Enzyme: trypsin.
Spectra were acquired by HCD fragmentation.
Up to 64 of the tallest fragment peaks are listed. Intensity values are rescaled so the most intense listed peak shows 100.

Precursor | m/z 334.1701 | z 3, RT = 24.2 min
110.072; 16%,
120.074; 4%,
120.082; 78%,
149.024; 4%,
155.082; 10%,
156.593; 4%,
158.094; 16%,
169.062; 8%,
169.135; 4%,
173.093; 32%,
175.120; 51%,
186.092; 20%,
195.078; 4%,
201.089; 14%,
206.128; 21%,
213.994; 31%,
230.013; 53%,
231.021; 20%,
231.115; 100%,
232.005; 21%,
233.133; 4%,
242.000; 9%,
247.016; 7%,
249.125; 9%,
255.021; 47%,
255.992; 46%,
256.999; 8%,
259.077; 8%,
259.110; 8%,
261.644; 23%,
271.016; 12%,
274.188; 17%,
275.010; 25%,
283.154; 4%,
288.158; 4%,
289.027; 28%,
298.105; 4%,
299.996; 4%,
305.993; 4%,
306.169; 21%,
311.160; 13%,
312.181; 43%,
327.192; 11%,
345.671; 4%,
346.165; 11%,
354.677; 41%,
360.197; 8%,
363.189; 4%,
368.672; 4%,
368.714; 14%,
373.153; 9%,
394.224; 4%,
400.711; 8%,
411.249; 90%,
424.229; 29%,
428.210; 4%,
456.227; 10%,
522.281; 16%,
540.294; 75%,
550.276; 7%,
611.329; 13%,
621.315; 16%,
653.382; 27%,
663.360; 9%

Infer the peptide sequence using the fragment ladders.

Taking the precursor at m/z 334.1701 with its charge of 3+, we get a neutral mass of 999.488 Da.

y ladder from the C-terminus, baseline water + proton = 19.018:
y1 175.120: +156.102 = R
y2 274.188: +99.068 = V
y3 411.249: +137.061 = H
y4 540.294: +129.045 = E
y5 653.382: +113.088 = L/I
Final y -> MH+: 347.11 = a gap, left open

Result: [347.11]LEHVR, incomplete where a mass is shown. Any L could be I.

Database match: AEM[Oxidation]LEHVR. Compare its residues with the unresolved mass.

AEM[Oxidation] accounts for the 347.11 gap (calc. 347.115).
The peptide's calculated mass is 999.481 Da.

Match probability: 99%
Ion assignments: immonium H at 110.072 | y1-17 at 158.094 | a2 at 173.093 | y1 at 175.120 | b2 at 201.089 | y3^2 at 206.128 | y4-18^2 at 261.644 | y2 at 274.188 | y5^2 at 327.192 | y6-64^2 at 368.714 | y3-17 at 394.224 | y6^2 at 400.711 | y3 at 411.249 | y7-18^2 at 456.227 | y4-18 at 522.281 | y4 at 540.294 | y5 at 653.382